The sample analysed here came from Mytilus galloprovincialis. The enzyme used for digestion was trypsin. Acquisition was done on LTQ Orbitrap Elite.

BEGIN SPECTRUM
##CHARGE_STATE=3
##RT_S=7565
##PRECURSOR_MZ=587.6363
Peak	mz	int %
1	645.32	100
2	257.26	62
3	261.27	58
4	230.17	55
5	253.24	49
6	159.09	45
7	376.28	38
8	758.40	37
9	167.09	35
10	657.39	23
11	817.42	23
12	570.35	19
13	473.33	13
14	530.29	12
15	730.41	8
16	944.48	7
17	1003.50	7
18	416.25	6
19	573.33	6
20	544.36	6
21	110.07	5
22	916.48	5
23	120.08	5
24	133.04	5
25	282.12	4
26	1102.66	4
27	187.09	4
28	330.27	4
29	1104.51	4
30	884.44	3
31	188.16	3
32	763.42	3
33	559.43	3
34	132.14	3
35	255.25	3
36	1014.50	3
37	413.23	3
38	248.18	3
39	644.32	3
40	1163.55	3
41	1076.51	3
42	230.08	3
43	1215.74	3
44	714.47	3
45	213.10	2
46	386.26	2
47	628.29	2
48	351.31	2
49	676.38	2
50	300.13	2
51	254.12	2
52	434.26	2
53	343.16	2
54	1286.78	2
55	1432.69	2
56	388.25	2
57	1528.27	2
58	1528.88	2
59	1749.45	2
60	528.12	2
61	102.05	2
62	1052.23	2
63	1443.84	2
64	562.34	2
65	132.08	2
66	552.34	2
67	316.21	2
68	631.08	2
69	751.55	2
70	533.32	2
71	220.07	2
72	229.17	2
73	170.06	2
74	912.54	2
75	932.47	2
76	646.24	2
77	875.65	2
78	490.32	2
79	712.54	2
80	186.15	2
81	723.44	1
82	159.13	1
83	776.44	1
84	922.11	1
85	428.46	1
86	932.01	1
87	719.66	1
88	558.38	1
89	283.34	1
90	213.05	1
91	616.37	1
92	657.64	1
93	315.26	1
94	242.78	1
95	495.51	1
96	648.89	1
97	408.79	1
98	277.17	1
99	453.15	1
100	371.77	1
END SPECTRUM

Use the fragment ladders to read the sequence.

The precursor at m/z 587.6363 with charge 3+ has a neutral mass of 1759.887 Da.

Starting from water plus a proton (19.018), the y series reads from the C-terminus:
y1 376.28: +357.26 = K(+229.16)
y2 570.35: +194.07 = H(+57.02)
y3 657.39: +87.04 = S
y4 817.42: +160.03 = C(+57.02)
y5 1003.50: +186.08 = W
MH+ exceeds the last y ion by 757.39, corresponding to a gap (residues unknown)

In the b series, reading runs from the N-terminus and begins at a proton (1.007):
b1 416.25: +415.24 = W with the terminal +229.16
b2 530.29: +114.04 = N
b3 645.32: +115.03 = D
b4 758.40: +113.08 = L/I
b5 944.48: +186.08 = W
b6 1104.51: +160.03 = C(+57.02)
How far from the last b ion to MH+ minus water? 638.37 = a gap (residues unknown)

The matched peptide reads (tmt)-WNDLWC(cam)SH(cam)K(tmt) and has a calculated mass of 1759.887 Da. These steps cannot tell L from I.

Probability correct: 90%
Interpreted peaks:
* 110.07 = imm(H)
* 133.04 = imm(C(cam))
* 159.09 = imm(W)
* 230.08 = int ND
* 230.17 = cleaved tag
* 254.12 = int SH(cam)-CO
* 282.12 = int SH(cam)
* 343.16 = int NDL
* 376.28 = y1
* 388.25 = a1
* 416.25 = b1
* 530.29 = b2
* 552.34 = y2-H2O
* 570.35 = y2
* 628.29 = b3-NH3
* 645.32 = b3
* 657.39 = y3
* 730.41 = a4
* 758.40 = b4
* 817.42 = y4
* 916.48 = a5
* 944.48 = b5
* 1003.50 = y5
* 1076.51 = a6
* 1104.51 = b6